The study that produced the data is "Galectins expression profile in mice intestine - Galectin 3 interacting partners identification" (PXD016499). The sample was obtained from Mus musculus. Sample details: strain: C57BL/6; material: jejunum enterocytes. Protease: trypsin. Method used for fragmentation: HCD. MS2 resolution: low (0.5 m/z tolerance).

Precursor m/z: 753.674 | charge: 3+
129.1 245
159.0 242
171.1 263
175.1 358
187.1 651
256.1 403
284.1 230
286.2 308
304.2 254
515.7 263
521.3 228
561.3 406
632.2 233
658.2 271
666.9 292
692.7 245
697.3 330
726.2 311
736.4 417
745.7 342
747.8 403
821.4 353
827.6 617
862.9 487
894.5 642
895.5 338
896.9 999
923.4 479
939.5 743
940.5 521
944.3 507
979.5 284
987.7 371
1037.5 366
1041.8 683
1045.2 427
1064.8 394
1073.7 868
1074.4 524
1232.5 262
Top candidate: IGDSVVRNSFM[+15.9949]NGSW[+31.9898]GAEER, 0.80
Identified fragments: 171.1 -> b2; 175.1 -> y1; 286.2 -> b3; 304.2 -> y2; 561.3 -> y5; 697.3 -> b13++ or y18+++; 747.8 -> parent-H2O+++; 894.5 -> y15++; 923.4 -> y8; 944.3 -> y16++; 987.7 -> y17++; 1037.5 -> y9; 1045.2 -> y18++; 1073.7 -> y19++